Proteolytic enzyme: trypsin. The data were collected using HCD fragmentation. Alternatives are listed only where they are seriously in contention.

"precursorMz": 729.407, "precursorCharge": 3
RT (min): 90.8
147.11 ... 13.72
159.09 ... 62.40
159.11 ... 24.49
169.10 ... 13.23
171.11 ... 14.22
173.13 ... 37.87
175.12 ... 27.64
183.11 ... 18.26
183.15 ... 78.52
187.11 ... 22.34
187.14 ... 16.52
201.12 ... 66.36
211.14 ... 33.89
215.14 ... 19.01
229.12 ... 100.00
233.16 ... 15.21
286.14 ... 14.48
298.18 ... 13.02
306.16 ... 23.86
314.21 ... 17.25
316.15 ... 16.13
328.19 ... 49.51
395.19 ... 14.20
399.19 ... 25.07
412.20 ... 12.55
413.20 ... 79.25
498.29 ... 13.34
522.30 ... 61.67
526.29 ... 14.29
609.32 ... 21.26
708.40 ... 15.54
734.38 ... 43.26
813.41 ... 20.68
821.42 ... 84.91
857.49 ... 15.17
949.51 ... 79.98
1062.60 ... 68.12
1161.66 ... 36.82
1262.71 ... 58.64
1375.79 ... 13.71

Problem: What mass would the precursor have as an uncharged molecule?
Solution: 2185.199 Da [(m/z − 1.00728) × 3].

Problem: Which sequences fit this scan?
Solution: LDVAPISDITVIKSPDTFVR [0.99]

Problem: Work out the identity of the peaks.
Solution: 169.10 int(AP) | 171.11 int(VA) | 175.12 y1+ | 183.15 int(PI-CO) | 187.14 int(IT-CO) | 201.12 a2+ | 211.14 int(PI) | 215.14 int(IT) | 229.12 b2+ | 286.14 int(DVA) | 298.18 int(PIS) | 314.21 int(ITV) | 316.15 int(ISD) | 328.19 b3+ | 413.20 int(PISD) | 522.30 y4+ | 526.29 int(PISDI) | 734.38 y6+ | 821.42 y7+ | 949.51 y8+ | 1062.60 y9+ | 1161.66 y10+ | 1262.71 y11+ | 1375.79 y12+

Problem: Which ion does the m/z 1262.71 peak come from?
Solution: The peak at m/z 1262.71 is y11+: the last 11 residues (TVIKSPDTFVR), charge 1+.

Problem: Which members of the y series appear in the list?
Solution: y1, y4, y6, y7, y8, y9, y10, y11 and y12.